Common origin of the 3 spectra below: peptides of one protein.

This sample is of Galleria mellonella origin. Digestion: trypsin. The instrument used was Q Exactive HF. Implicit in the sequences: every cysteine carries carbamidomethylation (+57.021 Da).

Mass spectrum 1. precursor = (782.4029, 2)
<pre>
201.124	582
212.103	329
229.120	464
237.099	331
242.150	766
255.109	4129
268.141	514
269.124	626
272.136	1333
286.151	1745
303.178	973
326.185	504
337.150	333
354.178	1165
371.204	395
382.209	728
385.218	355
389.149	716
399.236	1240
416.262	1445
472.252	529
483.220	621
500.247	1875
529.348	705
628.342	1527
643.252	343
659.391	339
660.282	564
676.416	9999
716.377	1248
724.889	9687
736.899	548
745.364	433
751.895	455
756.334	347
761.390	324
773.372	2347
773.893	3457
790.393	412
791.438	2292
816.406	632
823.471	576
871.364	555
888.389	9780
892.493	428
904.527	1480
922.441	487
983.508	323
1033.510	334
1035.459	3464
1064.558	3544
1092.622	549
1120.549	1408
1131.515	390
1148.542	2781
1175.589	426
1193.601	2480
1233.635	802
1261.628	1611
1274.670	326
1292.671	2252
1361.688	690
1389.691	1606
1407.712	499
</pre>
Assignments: 201.124 is internal VE-28, 229.120 is internal VE, 242.150 is internal LQ, 255.109 is b2-17, 272.136 is b2, 286.151 is y2-17, 303.178 is y2, 354.178 is b3-17, 371.204 is b3, 385.218 is internal RVE, 389.149 is internal VEC, 399.236 is y3-17, 416.262 is y3, 472.252 is a4, 483.220 is b4-17, 500.247 is b4, 529.348 is y4, 643.252 is b5-17, 659.391 is y5-17, 660.282 is b5, 676.416 is y5, 716.377 is y11-17^2, 724.889 is y11^2, 756.334 is b6-17, 773.893 is precursor-17^2, 791.438 is y6, 871.364 is b7-17, 888.389 is b7, 904.527 is y7, 1035.459 is b8, 1064.558 is y8, 1120.549 is a9, 1131.515 is b9-17, 1148.542 is b9, 1175.589 is y9-18, 1193.601 is y9, 1233.635 is a10, 1261.628 is b10, 1274.670 is y10-18, 1292.671 is y10, 1361.688 is a11, 1389.691 is b11
Peptide: DRVECLDFILQR 99%

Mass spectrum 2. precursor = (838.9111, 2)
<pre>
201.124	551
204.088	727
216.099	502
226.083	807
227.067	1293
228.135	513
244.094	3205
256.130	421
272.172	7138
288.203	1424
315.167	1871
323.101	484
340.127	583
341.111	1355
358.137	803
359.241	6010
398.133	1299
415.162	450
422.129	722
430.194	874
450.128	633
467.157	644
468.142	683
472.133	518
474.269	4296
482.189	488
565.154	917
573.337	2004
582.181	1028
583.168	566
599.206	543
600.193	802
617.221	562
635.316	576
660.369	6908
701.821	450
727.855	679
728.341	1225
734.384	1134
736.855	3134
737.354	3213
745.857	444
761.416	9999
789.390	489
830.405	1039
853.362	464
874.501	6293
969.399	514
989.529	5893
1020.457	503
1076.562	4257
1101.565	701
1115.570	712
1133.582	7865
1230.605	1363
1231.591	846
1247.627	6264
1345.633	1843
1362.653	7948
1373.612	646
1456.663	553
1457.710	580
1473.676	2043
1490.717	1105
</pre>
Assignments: 216.099 is internal QD-28, 228.135 is internal VQ, 244.094 is internal QD, 288.203 is y2, 315.167 is b3, 358.137 is internal QDN, 359.241 is y3, 415.162 is internal QDNG, 430.194 is b4, 474.269 is y4, 573.337 is y5, 660.369 is y6, 736.855 is y14-18^2, 737.354 is y14-18^2 iso1, 745.857 is y14^2, 761.416 is y7, 874.501 is y8, 989.529 is y9, 1076.562 is y10, 1115.570 is y11-18, 1133.582 is y11, 1230.605 is y12-17, 1247.627 is y12, 1345.633 is y13-17, 1362.653 is y13, 1473.676 is y14-17, 1490.717 is y14
Peptide: SVQDNGSDLTSVDALR 99%

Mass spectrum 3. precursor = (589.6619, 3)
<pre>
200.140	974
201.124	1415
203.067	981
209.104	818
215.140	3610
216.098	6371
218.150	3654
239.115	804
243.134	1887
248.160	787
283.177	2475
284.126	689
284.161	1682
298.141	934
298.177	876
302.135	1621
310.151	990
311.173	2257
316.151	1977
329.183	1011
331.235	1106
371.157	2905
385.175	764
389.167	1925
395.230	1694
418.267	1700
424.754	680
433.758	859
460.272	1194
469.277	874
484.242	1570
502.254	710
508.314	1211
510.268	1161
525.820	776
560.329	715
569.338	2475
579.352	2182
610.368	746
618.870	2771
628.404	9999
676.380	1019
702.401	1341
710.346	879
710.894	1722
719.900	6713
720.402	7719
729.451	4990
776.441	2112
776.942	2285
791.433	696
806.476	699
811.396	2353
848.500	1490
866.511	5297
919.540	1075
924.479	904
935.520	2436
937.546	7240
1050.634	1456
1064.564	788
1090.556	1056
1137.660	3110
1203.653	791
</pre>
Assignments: 200.140 is y2-18, 201.124 is y2-17, 203.067 is internal SD, 209.104 is internal AH, 215.140 is internal TI, 216.098 is b2, 218.150 is y2, 239.115 is internal HT, 284.126 is internal SDV-18, 298.141 is internal ISD-18, 298.177 is internal PLS, 302.135 is internal SDV, 310.151 is internal AHT, 311.173 is b3-18, 316.151 is internal ISD, 329.183 is b3, 331.235 is y3, 389.167 is internal SDVS, 418.267 is y4, 424.754 is y8-18^2, 433.758 is y8^2, 460.272 is y9-18^2, 469.277 is y9^2, 525.820 is y10^2, 560.329 is y11-18^2, 569.338 is y11^2, 618.870 is y12^2, 628.404 is y6, 676.380 is y13^2, 710.894 is y14-18^2, 719.900 is y14^2, 720.402 is y14^2 iso1, 729.451 is y7, 776.441 is y15^2, 776.942 is y15^2 iso1, 848.500 is y8-18, 866.511 is y8, 919.540 is y9-18, 937.546 is y9, 1050.634 is y10, 1137.660 is y11
Peptide: NTISDVSIAHTPLSLAK 99%
Probable co-eluting peptide: LEENIALFTK (2+), giving 243.134 is b2, 248.160 is y2, 395.230 is y3, 508.314 is y4, 579.352 is y5, 806.476 is y7, 935.520 is y8, 1064.564 is y9

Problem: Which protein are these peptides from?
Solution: Transferrin (LOC113509694, Q6UQ29).

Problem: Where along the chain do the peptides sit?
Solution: DRVECLDFILQR (55-66), SVQDNGSDLTSVDALR (413-428), NTISDVSIAHTPLSLAK (610-626).

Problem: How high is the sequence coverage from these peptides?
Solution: 45 of 680 residues covered (7%).